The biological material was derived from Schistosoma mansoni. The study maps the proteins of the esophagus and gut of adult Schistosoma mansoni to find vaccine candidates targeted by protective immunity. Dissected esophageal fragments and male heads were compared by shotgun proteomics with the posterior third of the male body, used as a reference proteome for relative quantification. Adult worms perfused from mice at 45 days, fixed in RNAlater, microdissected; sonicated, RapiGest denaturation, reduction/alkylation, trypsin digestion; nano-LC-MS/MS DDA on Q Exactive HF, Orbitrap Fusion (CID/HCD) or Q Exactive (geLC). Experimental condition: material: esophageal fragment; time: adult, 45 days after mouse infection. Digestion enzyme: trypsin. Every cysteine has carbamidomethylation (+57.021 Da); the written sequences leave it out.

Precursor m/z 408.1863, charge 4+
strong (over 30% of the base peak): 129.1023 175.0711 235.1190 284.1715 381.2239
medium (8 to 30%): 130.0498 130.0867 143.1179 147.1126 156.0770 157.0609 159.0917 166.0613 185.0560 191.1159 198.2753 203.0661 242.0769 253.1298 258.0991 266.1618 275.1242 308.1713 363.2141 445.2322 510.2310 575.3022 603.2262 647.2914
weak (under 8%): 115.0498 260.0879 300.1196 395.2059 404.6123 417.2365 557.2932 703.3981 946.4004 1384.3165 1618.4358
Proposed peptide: DSGLHHPSDSTDPHK
Match confidence: 99%
Alternatives: none close
Mods: none | Calculated monoisotopic mass: 1628.7179 Da | Precursor mass error: -1.1 ppm | Explained intensity: 60% | Bonds covered: 8 of 14 | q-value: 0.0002 | Protein: ANK_REP_REGION domain-containing protein (A0A3Q0KJ74) | Position in protein: 496-510 | Taxon: Schistosoma mansoni
Peak annotations:
  147.1126 y1
  284.1715 y2
  381.2239 y3
  191.1159 y3++
  203.0661 b2
  260.0879 b3
  510.2310 b5
  647.2914 b6
  946.4004 b9
  129.1023 y1-H2O
  130.0867 y1-NH3
  266.1618 y2-H2O
  363.2141 y3-H2O
  185.0560 b2-H2O
  242.0769 b3-H2O
  175.0711 a2
  300.1196 internal-PSD
  308.1713 internal-GLH
  395.2059 internal-SGLH
  445.2322 internal-GLHH
  603.2262 internal-PSDSTD